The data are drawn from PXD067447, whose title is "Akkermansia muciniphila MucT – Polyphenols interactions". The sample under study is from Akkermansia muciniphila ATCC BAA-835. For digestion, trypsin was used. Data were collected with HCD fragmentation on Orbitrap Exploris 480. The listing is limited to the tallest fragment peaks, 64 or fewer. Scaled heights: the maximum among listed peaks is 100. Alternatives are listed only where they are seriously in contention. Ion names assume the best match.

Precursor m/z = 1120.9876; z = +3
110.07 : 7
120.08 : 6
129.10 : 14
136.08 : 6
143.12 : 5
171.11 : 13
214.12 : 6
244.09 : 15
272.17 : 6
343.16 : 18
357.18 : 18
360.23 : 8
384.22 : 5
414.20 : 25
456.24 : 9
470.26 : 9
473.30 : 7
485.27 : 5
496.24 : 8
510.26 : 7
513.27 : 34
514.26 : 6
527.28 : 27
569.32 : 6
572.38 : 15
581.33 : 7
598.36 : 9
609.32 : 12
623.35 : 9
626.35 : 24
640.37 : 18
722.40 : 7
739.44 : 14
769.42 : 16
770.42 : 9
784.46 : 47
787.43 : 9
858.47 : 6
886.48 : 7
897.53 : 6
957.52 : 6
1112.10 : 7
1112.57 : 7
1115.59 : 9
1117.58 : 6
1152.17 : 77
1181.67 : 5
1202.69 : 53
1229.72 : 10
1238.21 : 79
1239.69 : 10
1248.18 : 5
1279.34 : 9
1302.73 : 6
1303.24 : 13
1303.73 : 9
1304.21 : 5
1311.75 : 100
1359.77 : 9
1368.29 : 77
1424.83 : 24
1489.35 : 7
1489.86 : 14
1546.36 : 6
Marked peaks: 360.23: y4+ | 473.30: y5+ +I | 572.38: y6+ +V | 784.46: y8+ +PD | 897.53: y9+ +I | 1152.17: y23++ | 1202.69: y24++ +T | 1238.21: y25++ +A | 1311.75: y26++ +F | 1368.29: y27++ +L | 1424.83: y28++ +I | 1489.35: y29++ +E | 1546.36: y30++ +N | 171.11: b2+ +VA | 384.22: b4+ +VN | 513.27: b5+ +E | 626.35: b6+ +I | 739.44: b7+ +L | 957.52: b9+ +FA | 129.10: y1-H2O+ | 1229.72: y25-NH3++ | 1302.73: y26-H2O++ | 1303.24: y26-NH3++ | 1359.77: y27-NH3++ | 496.24: b5-NH3+ | 609.32: b6-NH3+ | 722.40: b7-NH3+ | 143.12: a2+ | 485.27: a5+ | 214.12: VN internal | 244.09: NE internal | 343.16: VNE internal | 357.18: NEI internal | 414.20: AVNE internal | 456.24: VNEI internal | 120.08: immonium F | 1489.86: y29++ isotope
Peptide: VAVNEILFATPAVAAIIREGATQKIPDVIVGGK
How sure: very likely, 90%
Mods: none | Elemental formula: C153H258N40O44 | Calculated mass: 3359.9181 Da | Mass error: +6.8 ppm | Organism: Akkermansia muciniphila | Stretches of unproven order: V1-A2, P11-K24, P26-D27, V30-K33